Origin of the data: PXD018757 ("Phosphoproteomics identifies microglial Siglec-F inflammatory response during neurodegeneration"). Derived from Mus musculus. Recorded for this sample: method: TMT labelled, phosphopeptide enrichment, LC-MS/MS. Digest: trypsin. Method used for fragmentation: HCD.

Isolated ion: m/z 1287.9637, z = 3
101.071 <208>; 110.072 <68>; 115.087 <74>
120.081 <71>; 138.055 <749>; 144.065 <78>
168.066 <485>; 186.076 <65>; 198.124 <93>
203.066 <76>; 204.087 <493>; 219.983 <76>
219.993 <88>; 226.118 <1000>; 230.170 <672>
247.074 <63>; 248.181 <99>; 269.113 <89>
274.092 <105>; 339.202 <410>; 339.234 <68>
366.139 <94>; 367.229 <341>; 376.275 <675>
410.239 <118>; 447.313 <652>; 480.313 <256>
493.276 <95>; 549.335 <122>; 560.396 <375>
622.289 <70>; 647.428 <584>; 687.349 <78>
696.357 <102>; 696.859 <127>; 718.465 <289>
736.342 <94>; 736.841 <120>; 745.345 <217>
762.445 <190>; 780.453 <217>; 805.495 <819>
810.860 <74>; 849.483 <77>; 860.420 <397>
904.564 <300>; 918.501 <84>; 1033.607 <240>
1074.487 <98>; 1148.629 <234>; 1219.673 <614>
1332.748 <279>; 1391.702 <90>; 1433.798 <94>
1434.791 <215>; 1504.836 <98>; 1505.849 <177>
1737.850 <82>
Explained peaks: 101.071 = imm(Q), 110.072 = imm(H), 198.124 = internal-PQ-CO, 203.066 = internal-DS, 226.118 = internal-PQ, 230.170 = cleaved tag, 247.074 = internal-DM, 339.202 = internal-PQL, 339.234 = a1, 367.229 = b1, 376.275 = y1, 410.239 = internal-PQLA, 447.313 = y2, 480.313 = b2, 549.335 = b3-H3PO4, 560.396 = y3, 647.428 = y4, 718.465 = y5, 745.345 = b12-H3PO4++, 762.445 = b5-H3PO4, 805.495 = y6, 810.860 = b13-H3PO4++, 849.483 = b6-H3PO4, 860.420 = b5, 904.564 = y7, 1033.607 = y8, 1148.629 = y9, 1219.673 = y10, 1332.748 = y11, 1433.798 = y12, 1504.836 = y13, 1505.849 = y13 13C
Possible identities: {"[TMT6plex]-HLS[Phospho]NVSSTGS[Phospho]IDMVDSPQLATLADEVSASLAK[TMT6plex]": "doubtful", "[TMT6plex]-HLS[Phospho]NVSS[Phospho]TGSIDMVDSPQLATLADEVSASLAK[TMT6plex]": "doubtful", "[TMT6plex]-HLS[Phospho]NVSST[Phospho]GSIDMVDSPQLATLADEVSASLAK[TMT6plex]": "doubtful", "[TMT6plex]-HLSNVS[Phospho]S[Phospho]TGSIDMVDSPQLATLADEVSASLAK[TMT6plex]": "doubtful"}
Same sequence; the site is what is uncertain.
Precursor neutral mass: 3860.869 Da